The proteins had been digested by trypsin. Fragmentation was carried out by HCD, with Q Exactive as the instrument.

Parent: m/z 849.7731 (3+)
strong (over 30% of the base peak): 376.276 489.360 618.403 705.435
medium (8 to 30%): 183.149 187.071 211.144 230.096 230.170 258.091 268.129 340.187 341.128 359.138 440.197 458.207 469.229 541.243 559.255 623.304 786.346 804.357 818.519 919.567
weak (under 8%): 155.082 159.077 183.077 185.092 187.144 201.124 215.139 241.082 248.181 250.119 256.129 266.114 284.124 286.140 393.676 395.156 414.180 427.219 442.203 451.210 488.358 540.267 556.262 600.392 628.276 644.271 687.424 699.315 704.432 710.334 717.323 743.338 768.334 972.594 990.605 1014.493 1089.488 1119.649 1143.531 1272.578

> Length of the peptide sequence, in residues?
Residue count: 22.

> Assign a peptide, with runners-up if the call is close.
GEVPC(cam)TVTSASPLEEATLSELK(tmt), 0.99

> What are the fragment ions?
159.08 = a2, 183.15 = internal PL-CO, 185.09 = internal SP, 187.07 = b2, 187.14 = internal TL-CO, 201.12 = internal TV, 211.14 = internal PL, 215.14 = internal TL, 230.10 = internal PC(cam)-CO, 230.17 = whole tag, 256.13 = internal ASP, 258.09 = internal PC(cam), 268.13 = b3-H2O, 286.14 = b3, 340.19 = internal PLE, 341.13 = internal PC(cam)T-H2O, 359.14 = internal PC(cam)T, 376.28 = y1, 427.22 = internal SPLE, 458.21 = internal VPC(cam)T, 469.23 = internal PLEE, 489.36 = y2, 540.27 = internal PLEEA, 559.26 = internal PC(cam)TVT, 600.39 = y3-H2O, 618.40 = y3, 644.27 = b6, 687.42 = y4-H2O, 705.44 = y4, 743.34 = b7, 818.52 = y5, 919.57 = y6, 972.59 = y7-H2O, 990.61 = y7, 1089.49 = b11, 1119.65 = y8

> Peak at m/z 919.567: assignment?
Ion y6 is the peak at m/z 919.567: the last 6 residues (TLSELK), charge 1+.

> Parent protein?
ATP synthase peripheral stalk subunit OSCP, mitochondrial (ATP5PO, P48047), residues 137 to 158.

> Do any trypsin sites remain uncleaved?
No missed sites.